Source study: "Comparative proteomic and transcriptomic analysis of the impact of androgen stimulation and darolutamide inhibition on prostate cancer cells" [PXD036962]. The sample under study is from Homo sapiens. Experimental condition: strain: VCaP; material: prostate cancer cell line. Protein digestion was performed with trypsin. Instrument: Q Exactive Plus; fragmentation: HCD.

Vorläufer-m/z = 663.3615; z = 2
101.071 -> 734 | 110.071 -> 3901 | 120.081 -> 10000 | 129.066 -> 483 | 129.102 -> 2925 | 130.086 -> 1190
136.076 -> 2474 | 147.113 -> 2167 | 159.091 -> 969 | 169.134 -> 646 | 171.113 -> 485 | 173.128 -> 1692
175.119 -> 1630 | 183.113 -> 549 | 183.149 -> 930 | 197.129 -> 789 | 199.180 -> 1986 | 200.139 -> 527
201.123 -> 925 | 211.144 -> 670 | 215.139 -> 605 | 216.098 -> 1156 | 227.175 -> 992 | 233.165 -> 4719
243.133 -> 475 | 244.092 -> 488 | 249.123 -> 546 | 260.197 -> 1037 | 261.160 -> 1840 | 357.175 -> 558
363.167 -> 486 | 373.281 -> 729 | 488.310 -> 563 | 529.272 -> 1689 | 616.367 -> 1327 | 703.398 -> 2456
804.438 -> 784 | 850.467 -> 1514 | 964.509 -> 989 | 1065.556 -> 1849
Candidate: LFTNFSGADLLK, 99%
PTMs: none
Chemical formula: C62H96N14O18
Theoretical neutral mass: 1324.7027 Da
Precursor error: +4.3 ppm
Backbone bonds with an ion: 9 of 11
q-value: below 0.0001
Protein: Alpha-globin transcription factor CP2 (TFCP2, Q12800)
Location: 348-359
Neutral mass: 1324.708 Da
Order not fixed by the main ion series: L1-F2, G7-A8
Fragment assignments:
101.071 -> 734 int(GA-CO) | 110.071 -> 3901 ? | 120.081 -> 10000 imm. F | 129.066 -> 483 int(GA) | 129.102 -> 2925 y1-H2O | 130.086 -> 1190 y1-NH3
136.076 -> 2474 ? | 147.113 -> 2167 y1 | 159.091 -> 969 ? | 169.134 -> 646 ? | 171.113 -> 485 ? | 173.128 -> 1692 ?
175.119 -> 1630 ? | 183.113 -> 549 ? | 183.149 -> 930 ? | 197.129 -> 789 ? | 199.180 -> 1986 int(LL-CO) | 200.139 -> 527 ?
201.123 -> 925 ? | 211.144 -> 670 ? | 215.139 -> 605 ? | 216.098 -> 1156 int(TN) | 227.175 -> 992 int(LL) | 233.165 -> 4719 a2
243.133 -> 475 ? | 244.092 -> 488 int(GAD) | 249.123 -> 546 int(FT) | 260.197 -> 1037 y2 | 261.160 -> 1840 b2 | 357.175 -> 558 int(GADL)
363.167 -> 486 int(FTN) | 373.281 -> 729 y3 | 488.310 -> 563 y4 | 529.272 -> 1689 ? | 616.367 -> 1327 y6 | 703.398 -> 2456 y7
804.438 -> 784 ? | 850.467 -> 1514 y8 | 964.509 -> 989 y9 | 1065.556 -> 1849 y10